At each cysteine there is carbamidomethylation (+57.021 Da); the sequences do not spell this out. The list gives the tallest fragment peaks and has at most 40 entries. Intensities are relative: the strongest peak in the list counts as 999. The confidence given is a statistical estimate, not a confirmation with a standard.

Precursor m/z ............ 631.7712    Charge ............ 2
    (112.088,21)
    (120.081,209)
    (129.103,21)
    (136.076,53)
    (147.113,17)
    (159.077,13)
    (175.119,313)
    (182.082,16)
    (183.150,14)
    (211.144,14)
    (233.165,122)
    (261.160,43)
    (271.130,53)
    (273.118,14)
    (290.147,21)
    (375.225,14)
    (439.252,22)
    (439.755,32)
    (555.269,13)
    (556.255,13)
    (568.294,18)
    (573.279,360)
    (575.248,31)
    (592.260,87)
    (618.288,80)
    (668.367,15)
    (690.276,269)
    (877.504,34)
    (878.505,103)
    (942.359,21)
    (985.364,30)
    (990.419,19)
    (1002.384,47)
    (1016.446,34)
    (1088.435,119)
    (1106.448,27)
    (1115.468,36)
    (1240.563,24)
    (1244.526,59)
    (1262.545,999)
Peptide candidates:
* FLYEDPWDR with a sodium ion in place of a proton (+21.982 Da); the site is not settled | 90%
Precursor neutral mass: 1261.528 Da
Assigned peaks: 1262.55 (precursor), 573.28 (y4), 175.12 (y1), 690.28 (b5), 120.08 (imm. F), 233.17 (a2), 1088.44 (b8), 136.08 (imm. Y), 261.16 (b2), 575.25 (b4), 985.36 (y7-17), 290.15 (y2), 112.09 (imm. R-17), 273.12 (y2-17), 555.27 (y4-18), 556.26 (y4-17)

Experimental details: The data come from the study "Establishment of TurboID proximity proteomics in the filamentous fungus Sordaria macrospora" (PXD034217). The origin of the sample is Sordaria macrospora. Sample conditions: material: mycelium; medium: Sordaria Westergaard's medium with 50 nM biotin and 40 mg/L arginine; time: 4 days growth; treatment: biotin boost 10 µM, 30 min; extract: biotin affinity purification (Strep-Tactin). Digestion of the proteins employed trypsin. Acquisition instrument: Q Exactive HF. Multiply charged fragments may be listed at their singly charged m/z, since the data were charge-deconvoluted.